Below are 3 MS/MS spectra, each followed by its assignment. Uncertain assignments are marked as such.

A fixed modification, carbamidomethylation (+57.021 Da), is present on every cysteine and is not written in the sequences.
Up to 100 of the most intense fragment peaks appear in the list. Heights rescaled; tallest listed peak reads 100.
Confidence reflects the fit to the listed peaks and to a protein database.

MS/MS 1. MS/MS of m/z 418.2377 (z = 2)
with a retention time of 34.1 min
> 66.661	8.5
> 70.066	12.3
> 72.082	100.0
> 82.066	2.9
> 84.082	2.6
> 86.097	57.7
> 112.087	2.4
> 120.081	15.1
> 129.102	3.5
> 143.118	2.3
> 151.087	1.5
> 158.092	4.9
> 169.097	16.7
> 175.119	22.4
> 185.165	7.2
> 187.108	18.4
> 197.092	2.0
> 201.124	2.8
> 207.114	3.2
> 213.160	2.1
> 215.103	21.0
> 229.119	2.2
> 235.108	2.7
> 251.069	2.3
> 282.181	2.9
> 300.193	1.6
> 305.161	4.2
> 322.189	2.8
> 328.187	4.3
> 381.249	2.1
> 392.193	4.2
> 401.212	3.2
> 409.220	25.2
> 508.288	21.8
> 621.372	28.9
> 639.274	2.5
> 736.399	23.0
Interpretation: VDLVSFR (prob. 99%)
Ions assigned:
72.08  Imm-V
86.10  Imm-L/I
621.37  y5
409.22  y3
736.40  y6
175.12  y1
508.29  y4
215.10  b2
187.11  a2
120.08  Imm-F
185.17  int(LV-CO)
158.09  y1-NH3
328.19  b3
392.19  y3-NH3
305.16  y2-NH3
207.11  int(SF-CO)
201.12  int(DL-CO)
322.19  y2
235.11  int(SF)
112.09  Imm-R-NH3
229.12  int(DL)
213.16  int(LV)
197.09  b2-H2O
300.19  a3

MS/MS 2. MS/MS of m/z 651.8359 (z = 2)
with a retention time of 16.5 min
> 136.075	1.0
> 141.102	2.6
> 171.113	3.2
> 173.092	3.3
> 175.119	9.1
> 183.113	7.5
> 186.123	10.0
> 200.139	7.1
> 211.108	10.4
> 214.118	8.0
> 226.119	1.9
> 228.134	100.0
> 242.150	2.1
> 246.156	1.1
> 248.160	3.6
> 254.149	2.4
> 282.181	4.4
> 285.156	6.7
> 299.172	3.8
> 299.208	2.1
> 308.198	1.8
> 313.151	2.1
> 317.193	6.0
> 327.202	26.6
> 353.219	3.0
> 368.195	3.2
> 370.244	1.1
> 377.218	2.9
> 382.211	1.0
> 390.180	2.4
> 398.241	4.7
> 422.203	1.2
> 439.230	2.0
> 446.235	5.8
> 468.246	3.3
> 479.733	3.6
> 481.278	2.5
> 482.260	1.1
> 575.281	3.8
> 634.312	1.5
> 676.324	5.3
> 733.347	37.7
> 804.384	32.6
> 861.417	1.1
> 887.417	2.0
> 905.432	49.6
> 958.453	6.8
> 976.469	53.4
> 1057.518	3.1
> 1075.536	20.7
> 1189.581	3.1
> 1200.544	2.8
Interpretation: INVATAGTEEAAR (prob. 50%); else LNVATAGTEEAAR (prob. 50%)
Mass alone cannot separate the I and L versions.
Ions assigned (first sequence):
228.13  b2
976.47  y10
905.43  y9
733.35  y7
804.38  y8
327.20  b3
1075.54  y11
211.11  b2-NH3
186.12  int(NV-CO)
175.12  y1
214.12  int(NV)
200.14  a2
958.45  y10-H2O
285.16  int(NVA)
317.19  y3
446.24  y4
676.32  y6
398.24  b4
575.28  y5
479.73  y10-H2O²⁺
173.09  int(AT)
171.11  int(VA)
1189.58  y12
1057.52  b11
481.28  b5-H2O
299.21  a3
887.42  y9-H2O
246.16  y2
370.24  a4
482.26  b5-NH3

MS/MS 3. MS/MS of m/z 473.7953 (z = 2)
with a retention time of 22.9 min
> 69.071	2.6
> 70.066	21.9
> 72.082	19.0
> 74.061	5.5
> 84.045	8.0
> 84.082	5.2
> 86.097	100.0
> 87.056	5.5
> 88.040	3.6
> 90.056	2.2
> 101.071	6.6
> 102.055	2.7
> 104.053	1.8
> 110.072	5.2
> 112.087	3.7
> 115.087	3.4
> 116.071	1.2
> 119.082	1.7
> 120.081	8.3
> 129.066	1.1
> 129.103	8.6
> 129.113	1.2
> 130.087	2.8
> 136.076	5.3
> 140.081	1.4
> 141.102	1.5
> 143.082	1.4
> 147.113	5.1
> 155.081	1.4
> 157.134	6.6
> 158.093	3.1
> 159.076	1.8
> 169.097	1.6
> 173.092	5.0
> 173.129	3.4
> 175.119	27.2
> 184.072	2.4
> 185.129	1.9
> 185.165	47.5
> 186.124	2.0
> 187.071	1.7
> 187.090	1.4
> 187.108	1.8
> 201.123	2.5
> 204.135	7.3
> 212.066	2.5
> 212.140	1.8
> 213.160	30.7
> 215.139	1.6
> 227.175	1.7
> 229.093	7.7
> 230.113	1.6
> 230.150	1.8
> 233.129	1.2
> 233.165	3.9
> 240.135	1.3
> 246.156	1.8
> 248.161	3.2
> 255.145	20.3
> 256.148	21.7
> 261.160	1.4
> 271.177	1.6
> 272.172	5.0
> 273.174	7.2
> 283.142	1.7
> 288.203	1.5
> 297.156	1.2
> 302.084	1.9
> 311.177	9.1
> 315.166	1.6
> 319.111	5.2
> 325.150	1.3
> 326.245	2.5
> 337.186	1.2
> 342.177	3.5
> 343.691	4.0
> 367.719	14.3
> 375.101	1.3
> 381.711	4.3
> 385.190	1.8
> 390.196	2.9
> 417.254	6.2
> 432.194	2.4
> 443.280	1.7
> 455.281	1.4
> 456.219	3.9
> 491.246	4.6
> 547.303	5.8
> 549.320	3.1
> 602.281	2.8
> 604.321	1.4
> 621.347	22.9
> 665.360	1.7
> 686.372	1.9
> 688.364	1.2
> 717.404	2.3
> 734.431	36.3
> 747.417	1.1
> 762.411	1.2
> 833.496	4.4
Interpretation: IVLFGNKR (prob. 98%)
Ions assigned:
86.10  Imm-L/I
185.17  a2
734.43  y6
213.16  b2
175.12  y1
621.35  y5
72.08  Imm-V
367.72  y6²⁺
311.18  y5²⁺
120.08  Imm-F
417.25  y3
87.06  Imm-N
84.08  Imm-K-NH3
833.50  y7
233.17  int(LF-CO)
112.09  Imm-R-NH3
158.09  y1-NH3
326.25  b3
717.40  y6-NH3
261.16  int(LF)
604.32  y5-NH3
129.11  Imm-R

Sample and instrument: This sample is of Myxococcus xanthus DK 1622 origin. enzyme=trypsin. The instrument used was Q Exactive.